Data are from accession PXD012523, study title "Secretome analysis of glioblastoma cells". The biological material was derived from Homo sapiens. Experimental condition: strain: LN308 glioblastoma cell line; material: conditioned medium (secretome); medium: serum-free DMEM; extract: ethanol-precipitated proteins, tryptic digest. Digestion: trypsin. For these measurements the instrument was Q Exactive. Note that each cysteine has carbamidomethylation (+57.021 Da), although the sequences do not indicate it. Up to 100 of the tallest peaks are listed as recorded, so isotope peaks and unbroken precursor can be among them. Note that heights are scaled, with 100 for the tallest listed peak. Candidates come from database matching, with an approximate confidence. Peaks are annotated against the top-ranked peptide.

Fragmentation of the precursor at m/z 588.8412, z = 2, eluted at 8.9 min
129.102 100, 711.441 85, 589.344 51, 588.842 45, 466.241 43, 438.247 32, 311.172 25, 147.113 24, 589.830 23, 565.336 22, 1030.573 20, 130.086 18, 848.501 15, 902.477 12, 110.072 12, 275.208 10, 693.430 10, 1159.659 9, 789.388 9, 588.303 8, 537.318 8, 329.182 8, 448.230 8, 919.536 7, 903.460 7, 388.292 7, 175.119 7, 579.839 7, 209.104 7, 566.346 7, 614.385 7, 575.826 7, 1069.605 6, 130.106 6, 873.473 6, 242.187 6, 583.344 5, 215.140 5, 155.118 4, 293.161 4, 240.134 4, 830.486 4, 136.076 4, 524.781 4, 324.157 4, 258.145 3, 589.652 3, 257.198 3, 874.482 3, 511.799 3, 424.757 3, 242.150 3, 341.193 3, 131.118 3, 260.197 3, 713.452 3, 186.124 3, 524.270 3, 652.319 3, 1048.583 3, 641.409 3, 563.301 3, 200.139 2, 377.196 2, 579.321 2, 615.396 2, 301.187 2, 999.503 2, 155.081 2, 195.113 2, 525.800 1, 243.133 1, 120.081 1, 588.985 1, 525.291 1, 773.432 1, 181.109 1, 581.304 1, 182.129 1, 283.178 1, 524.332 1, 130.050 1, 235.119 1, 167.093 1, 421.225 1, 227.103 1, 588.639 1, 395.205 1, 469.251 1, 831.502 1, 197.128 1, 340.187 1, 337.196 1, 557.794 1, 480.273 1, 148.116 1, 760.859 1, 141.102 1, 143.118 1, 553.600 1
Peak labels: 110.072 imm. H; 129.102 y1-H2O; 130.050 b1; 130.086 y1-NH3; 130.106 y1-H2O M+1; 147.113 y1; 148.116 y1 M+1; 181.109 int. AH-CO; 195.113 int. PP; 200.139 int. KA; 209.104 int. AH; 215.140 int. EL-CO; 227.103 int. PE; 235.119 int. HP; 240.134 b2-H2O; 242.187 int. LK; 243.133 int. EL; 257.198 y2-H2O; 258.145 b2; 275.208 y2; 301.187 a3; 311.172 b3-H2O; 324.157 int. PPE; 329.182 b3; 337.196 int. KAH; 340.187 int. PEL; 388.292 y3; 395.205 b7++; 424.757 y7++; 438.247 a4; 448.230 b4-H2O; 466.241 b4; 563.301 b5; 565.336 int. PPELK; 579.839 precursor-H2O++; 588.842 precursor++; 589.344 precursor++ M+1; 614.385 y5; 693.430 y6-H2O; 711.441 y6; 789.388 b7; 830.486 y7-H2O; 848.501 y7; 874.482 a8; 902.477 b8; 919.536 y8; 1030.573 b9
Top hit: [Acetyl]-SKAHPPELKK (high)
Modifications: acetylation on the N-terminus | Intensity explained: 78% | Bond coverage: 8 of 9 | Precursor neutral mass: 1175.668 Da